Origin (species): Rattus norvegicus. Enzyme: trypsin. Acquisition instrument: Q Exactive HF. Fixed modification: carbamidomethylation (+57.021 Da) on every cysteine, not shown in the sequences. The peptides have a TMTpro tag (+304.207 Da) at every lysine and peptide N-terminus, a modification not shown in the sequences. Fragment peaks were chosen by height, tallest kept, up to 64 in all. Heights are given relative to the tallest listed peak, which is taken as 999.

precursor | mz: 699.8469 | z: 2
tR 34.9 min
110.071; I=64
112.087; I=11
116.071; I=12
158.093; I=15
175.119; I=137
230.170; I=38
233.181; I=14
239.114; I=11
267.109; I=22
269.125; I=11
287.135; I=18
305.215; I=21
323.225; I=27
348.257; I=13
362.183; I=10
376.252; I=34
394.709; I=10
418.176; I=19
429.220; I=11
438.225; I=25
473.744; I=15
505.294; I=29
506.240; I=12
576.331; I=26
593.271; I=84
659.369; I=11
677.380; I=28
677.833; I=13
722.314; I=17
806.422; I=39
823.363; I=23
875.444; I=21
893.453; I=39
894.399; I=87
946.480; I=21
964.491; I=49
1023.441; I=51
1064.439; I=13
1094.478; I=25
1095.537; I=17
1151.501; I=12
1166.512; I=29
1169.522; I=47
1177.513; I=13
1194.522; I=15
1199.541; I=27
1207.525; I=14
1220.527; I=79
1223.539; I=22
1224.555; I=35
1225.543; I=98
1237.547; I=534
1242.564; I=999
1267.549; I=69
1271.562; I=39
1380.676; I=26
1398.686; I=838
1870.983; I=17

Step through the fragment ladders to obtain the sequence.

The precursor ion at m/z 699.8469 carries charge 2+, so its neutral mass is 1397.679 Da.

y series | from C-terminus | start H2O + H+ (19.018):
y1 175.119: +156.101 = R
y(n) 506.240: +331.121 = a gap, left open
y(n) 593.271: +87.031 = S
y(n) 722.314: +129.043 = E
y(n) 823.363: +101.049 = T
y(n) 894.399: +71.036 = A
y(n) 1023.441: +129.042 = E
Subtracting the last y ion from MH+: 375.25 = A with the terminal +304.21

b ladder, starting at 1.007 for a proton, read from the N-terminus:
b1 376.252: +375.245 = A with the terminal +304.21
b2 505.294: +129.042 = E
b3 576.331: +71.037 = A
b4 677.380: +101.049 = T
b5 806.422: +129.042 = E
b6 893.453: +87.031 = S
b7 964.491: +71.038 = A
b8 1095.537: +131.046 = M
Mass difference, last b ion to MH+ minus H2O: 285.14 = maybe E + R, or V + W; order not shown

Given the precursor mass, the b ion at 1095.537 and the y ion at 175.119 break bonds that are 129.04 apart: E

The matched peptide reads AEATESAMER and has a calculated mass of 1397.678 Da.

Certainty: near certain
Marked peaks:
ion	m/z
p	1398.686
y1	175.119
y8	894.399
y5	593.271
y9	1023.441
b7	964.491
b6	893.453
b5	806.422
b1	376.252
b2	505.294
b4	677.380
b3	576.331
y7	823.363
b7-H2O	946.480
tag ion	305.215
b6-H2O	875.444
y3-NH3	418.176
y2-NH3	287.135
y6	722.314
b8	1095.537
y1-NH3	158.093
a1	348.257
y4	506.240
Imm-R-NH3	112.087
b4-H2O	659.369